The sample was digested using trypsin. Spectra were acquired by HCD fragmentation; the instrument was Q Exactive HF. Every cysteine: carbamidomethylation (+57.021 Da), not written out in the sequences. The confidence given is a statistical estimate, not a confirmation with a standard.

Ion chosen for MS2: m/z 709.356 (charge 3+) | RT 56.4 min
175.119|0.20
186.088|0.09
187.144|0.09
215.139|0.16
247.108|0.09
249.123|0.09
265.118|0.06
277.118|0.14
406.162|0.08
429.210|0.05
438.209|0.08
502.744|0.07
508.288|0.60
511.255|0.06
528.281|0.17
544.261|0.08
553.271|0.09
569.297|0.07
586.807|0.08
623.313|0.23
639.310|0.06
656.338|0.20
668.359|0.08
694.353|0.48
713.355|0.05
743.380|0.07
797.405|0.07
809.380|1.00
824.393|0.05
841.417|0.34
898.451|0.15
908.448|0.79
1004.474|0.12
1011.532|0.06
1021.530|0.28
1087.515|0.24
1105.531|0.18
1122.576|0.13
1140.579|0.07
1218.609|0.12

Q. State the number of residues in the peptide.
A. 19 residues.

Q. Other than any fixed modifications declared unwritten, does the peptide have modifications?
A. Nope.

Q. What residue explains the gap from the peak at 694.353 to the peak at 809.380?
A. Difference 115.027, in line with aspartate (D) (residue mass 115.027).

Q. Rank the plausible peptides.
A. KGDQVQGQYTLVDADGYLR, probability 0.99

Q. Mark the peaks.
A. 175.12: y1 +R, 508.29: y4 +GYL, 623.31: y5 +D, 694.35: y6 +A, 809.38: y7 +D, 908.45: y8 +V, 1021.53: y9 +L, 1122.58: y10 +T, 429.21: b4, 528.28: b5 +V, 656.34: b6 +Q, 713.36: b7 +G, 841.42: b8 +Q, 1004.47: b9 +Y, 502.74: b9^2+, 1105.53: b10 +T, 553.27: b10^2+, 1218.61: b11 +L, 511.26: b5-17, 639.31: b6-17, 824.39: b8-17, 1087.52: b10-18, 544.26: b10-18^2+, 743.38: b14-18^2+, 186.09: QG internal, 187.14: TL-28 internal, 215.14: TL internal, 247.11: YT-18 internal, 265.12: YT internal

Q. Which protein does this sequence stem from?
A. MIP30002p (Cpr30F-RA, F2FBB9), residues 86 to 104; the same sequence is also encoded elsewhere (other genes: 1).

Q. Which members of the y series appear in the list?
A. y1, y4, y5, y6, y7, y8, y9 and y10.

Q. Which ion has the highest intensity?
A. m/z 809.380 represents y7, namely the last 7 residues (DADGYLR), charge 1+.